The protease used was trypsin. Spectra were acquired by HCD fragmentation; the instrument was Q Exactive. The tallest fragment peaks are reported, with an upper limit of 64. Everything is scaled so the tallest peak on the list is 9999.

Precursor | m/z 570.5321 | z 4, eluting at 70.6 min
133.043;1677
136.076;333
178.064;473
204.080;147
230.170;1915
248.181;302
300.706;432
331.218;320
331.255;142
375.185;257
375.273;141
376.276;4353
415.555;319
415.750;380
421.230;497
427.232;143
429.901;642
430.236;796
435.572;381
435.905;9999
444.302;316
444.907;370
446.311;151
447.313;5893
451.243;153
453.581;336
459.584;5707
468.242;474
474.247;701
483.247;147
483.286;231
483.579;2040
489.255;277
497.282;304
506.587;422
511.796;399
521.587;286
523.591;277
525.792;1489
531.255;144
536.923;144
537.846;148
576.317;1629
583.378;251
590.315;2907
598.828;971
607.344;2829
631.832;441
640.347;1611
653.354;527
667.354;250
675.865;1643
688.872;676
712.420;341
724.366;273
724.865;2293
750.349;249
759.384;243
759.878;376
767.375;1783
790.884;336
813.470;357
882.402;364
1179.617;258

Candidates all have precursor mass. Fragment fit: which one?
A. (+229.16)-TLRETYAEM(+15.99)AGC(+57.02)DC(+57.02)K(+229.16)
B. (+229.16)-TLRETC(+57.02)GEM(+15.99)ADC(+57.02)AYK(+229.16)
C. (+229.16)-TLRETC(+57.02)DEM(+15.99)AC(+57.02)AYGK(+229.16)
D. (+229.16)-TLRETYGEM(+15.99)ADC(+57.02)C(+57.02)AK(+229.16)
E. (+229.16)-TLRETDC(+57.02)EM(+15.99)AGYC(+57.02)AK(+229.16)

(+229.16)-TLRETYGEM(+15.99)ADC(+57.02)C(+57.02)AK(+229.16), labeled D. For the b and y ions, the match counts are 6 for A, 5 for B, 5 for C, 13 for D and 7 for E.

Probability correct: 0.90
Annotated peaks: 376.276 [y1], 447.313 [y2], 607.344 [y3], 767.375 [y4], 882.402 [y5], 331.218 [b1], 444.302 [b2], 300.706 [b3++], 415.750 [b5++], 497.282 [b6++], 525.792 [b7++], 1179.617 [b8], 590.315 [b8++], 750.349 [y4-NH3], 583.378 [b3-NH3], 712.420 [b4-NH3], 813.470 [b5-NH3], 133.043 [imm. C(cam)], 136.076 [imm. Y], 230.170 [whole tag]